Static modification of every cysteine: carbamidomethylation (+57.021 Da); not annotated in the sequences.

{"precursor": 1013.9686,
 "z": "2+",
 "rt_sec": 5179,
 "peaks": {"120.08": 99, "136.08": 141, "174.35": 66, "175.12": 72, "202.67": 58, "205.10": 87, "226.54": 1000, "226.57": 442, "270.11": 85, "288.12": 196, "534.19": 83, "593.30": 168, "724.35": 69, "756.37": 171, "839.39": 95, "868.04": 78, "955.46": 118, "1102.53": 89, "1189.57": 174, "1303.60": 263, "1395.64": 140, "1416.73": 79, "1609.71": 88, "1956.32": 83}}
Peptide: GFYDQLNSFAQYGPTYR
Match confidence: 0.99
Modifications: none
Error: +0.3 ppm
Intensity explained: 35%
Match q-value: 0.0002
Neutral mass: 2025.923 Da
Order not fixed by the main ion series: G1-F2, Y3-L6, A10-Q11, G13-Y16
Interpreted peaks: 175.12 [y1], 593.30 [y5], 756.37 [y6], 955.46 [y8], 1102.53 [y9], 1189.57 [y10], 1303.60 [y11], 205.10 [b2], 120.08 [Imm-F], 136.08 [Imm-Y]

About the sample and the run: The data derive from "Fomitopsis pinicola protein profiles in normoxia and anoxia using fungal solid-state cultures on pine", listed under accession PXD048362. organism=Fomitopsis pinicola. Enzyme used for proteolysis: trypsin. Analysis was carried out on Orbitrap Exploris 480.